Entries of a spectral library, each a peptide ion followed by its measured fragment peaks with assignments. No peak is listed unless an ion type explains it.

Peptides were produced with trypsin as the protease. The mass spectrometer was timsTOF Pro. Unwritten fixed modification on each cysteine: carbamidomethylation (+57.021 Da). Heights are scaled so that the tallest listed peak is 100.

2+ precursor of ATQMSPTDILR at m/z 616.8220
BEGIN PEAKS
'283.142': 19 "b3-H2O"
'401.167': 4 "internal-SPTD"
'401.285': 14 "y3"
'516.322': 4 "y4"
'519.230': 3 "b5"
'521.772': 7 "y9-H2O^2+"
'696.402': 3 "y6-H2O"
'714.412': 100 "y6"
'784.421': 5 "y7-NH3"
'801.445': 98 "y7"
'932.485': 69 "y8"
'1042.527': 14 "y9-H2O"
'1060.539': 19 "y9"
END PEAKS
Posterior probability: 0.99

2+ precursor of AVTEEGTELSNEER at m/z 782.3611
BEGIN PEAKS
'272.165': 14 "b3"
'304.157': 12 "y2"
'383.195': 32 "b4-H2O"
'417.161': 12 "internal-TEEG"
'433.202': 24 "y3"
'530.246': 27 "b5"
'634.283': 39 "y5"
'646.781': 21 "y11^2+"
'688.309': 53 "b7"
'747.359': 90 "y6"
'799.344': 11 "b8-H2O"
'858.388': 11 "y7-H2O"
'876.404': 67 "y7"
'977.458': 23 "y8"
'1016.461': 19 "y9-H2O"
'1034.476': 94 "y9"
'1163.512': 22 "y10"
'1292.552': 12 "y11"
'1293.564': 13 "y11 isotope"
'1393.613': 16 "y12"
'1563.714': 100 "precursor"
END PEAKS
Posterior probability: 0.99

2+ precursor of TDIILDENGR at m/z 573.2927
BEGIN PEAKS
'245.076': 4 "internal-DE"
'329.157': 3 "y3-NH3"
'330.168': 12 "b3"
'457.214': 6 "y4-H2O"
'475.226': 20 "y4"
'590.251': 29 "y5"
'703.336': 100 "y6"
'816.417': 61 "y7"
'929.508': 13 "y8"
END PEAKS
Posterior probability: 0.99

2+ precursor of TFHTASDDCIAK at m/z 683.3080
BEGIN PEAKS
'386.184': 17 "b3"
'509.194': 25 "b9-H2O^2+"
'558.268': 18 "b5"
'559.249': 87 "y10^2+"
'632.784': 18 "y11^2+"
'674.305': 60 "precursor-H2O^2+"
'790.332': 20 "y7-H2O"
'808.342': 45 "y7"
'875.363': 14 "b8"
'879.391': 18 "y8"
'980.435': 100 "y9"
'1035.375': 22 "b9"
'1117.486': 19 "y10"
END PEAKS
Posterior probability: 0.99

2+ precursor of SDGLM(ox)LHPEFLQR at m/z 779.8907
BEGIN PEAKS
'345.178': 11 "a4"
'373.172': 5 "b4"
'416.261': 5 "y3"
'454.740': 5 "y7-H2O^2+"
'456.208': 6 "b5-CH4SO"
'492.208': 4 "a5"
'520.206': 7 "b5"
'593.804': 7 "y9^2+"
'633.291': 4 "b6"
'678.857': 8 "y11^2+"
'706.349': 4 "b7-CH4SO"
'789.424': 76 "y6"
'926.486': 31 "y7"
'1039.566': 7 "y8"
'1122.607': 9 "y9-CH4SO"
'1186.606': 11 "y9"
'1356.706': 22 "y11"
'1558.770': 100 "precursor"
END PEAKS
Posterior probability: 0.99